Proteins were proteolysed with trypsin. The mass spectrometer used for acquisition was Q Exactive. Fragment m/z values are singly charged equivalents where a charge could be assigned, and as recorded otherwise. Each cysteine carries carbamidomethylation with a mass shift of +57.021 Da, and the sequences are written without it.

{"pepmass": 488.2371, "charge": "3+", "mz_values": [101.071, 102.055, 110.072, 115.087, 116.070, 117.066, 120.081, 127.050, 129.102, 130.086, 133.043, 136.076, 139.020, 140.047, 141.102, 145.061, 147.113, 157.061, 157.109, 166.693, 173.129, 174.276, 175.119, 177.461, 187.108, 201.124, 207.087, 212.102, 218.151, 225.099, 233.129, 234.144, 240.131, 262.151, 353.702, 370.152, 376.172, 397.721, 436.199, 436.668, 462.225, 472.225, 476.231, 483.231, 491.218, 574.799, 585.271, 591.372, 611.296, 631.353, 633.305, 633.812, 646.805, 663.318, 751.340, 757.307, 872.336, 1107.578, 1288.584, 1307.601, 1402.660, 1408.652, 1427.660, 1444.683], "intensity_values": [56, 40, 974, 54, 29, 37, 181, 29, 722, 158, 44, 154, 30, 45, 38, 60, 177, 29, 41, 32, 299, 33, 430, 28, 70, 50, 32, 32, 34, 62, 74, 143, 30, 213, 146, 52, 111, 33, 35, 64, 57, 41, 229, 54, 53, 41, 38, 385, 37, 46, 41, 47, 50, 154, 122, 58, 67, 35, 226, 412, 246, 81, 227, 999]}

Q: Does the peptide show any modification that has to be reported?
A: No modifications to list.

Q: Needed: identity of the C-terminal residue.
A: It is arginine (R).

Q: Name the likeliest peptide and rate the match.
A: HSTCRDDFLRR, almost certain

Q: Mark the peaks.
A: 175.119 is y1 +R, 591.372 is y4 +FLR, 353.702 is y5^2 +D, 663.318 is y10^2, 225.099 is b2 +HS, 757.307 is b6, 872.336 is b7 +D, 436.668 is b7^2, 1288.584 is b10 +FLR, 157.109 is y1-H2O, 611.296 is y9-NH3^2, 207.087 is b2-H2O, 370.152 is b6-H2O^2, 491.218 is internal DDFL, 110.072 is H immonium, 120.081 is F immonium, 133.043 is C(cam) immonium

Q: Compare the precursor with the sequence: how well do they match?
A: Calculation gives m/z 488.2371, hence an error of 0.0 ppm.

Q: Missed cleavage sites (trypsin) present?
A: Missed sites: 2, after R5 and R10.

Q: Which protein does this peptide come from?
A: Large ribosomal subunit protein eL21 (NEMVEDRAFT_v1g237086, A7SBD1), residues 98 to 108.

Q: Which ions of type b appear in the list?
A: b2, b6, b7 and b10.